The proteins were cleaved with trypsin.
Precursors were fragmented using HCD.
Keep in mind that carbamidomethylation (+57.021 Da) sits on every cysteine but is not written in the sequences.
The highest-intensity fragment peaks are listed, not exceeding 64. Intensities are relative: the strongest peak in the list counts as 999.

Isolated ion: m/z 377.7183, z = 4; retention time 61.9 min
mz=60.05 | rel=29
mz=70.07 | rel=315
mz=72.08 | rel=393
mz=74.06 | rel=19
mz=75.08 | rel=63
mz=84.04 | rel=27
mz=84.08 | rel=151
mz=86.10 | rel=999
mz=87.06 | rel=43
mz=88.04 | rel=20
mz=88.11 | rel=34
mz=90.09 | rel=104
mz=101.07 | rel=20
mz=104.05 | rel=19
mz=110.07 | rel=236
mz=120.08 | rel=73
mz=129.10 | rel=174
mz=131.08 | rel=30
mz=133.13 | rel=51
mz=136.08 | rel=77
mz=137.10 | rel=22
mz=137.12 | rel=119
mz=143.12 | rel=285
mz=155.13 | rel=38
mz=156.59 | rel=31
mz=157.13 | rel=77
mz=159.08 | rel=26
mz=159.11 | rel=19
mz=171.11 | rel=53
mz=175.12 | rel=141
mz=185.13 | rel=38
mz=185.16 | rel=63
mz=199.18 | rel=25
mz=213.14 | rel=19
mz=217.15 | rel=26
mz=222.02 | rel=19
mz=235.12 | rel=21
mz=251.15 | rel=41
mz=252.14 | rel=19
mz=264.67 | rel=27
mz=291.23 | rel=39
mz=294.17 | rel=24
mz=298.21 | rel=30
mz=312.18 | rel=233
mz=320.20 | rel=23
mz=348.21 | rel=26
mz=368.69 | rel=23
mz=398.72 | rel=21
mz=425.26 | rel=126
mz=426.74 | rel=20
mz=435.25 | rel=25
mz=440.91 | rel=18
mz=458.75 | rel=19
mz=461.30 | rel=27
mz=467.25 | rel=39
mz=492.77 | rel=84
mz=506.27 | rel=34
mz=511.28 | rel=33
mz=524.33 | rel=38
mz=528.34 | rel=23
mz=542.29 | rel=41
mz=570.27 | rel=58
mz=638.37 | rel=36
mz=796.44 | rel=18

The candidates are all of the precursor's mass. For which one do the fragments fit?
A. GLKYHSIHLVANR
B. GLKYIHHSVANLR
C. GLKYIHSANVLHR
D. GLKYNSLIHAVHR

Candidate C. Series b and y, matched ions: 2 for A, 5 for B, 12 for C and 4 for D.

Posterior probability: 0.99
Fragment assignments: {"86.10": "immonium L/I", "72.08": "immonium V", "143.12": "a2", "110.07": "immonium H", "312.18": "y2", "84.08": "immonium K-NH3", "175.12": "y1", "425.26": "y3", "492.77": "b9^2", "136.08": "immonium Y", "171.11": "b2", "87.06": "immonium N", "251.15": "internal-IH", "467.25": "y8^2", "524.33": "y4", "638.37": "y5", "156.59": "y2^2", "131.08": "internal-SA-CO", "60.05": "immonium S", "159.08": "internal-SA", "294.17": "y2-H2O", "398.72": "y7^2", "426.74": "b8-H2O^2", "213.14": "y3^2", "458.75": "y8-NH3^2", "796.44": "y7"}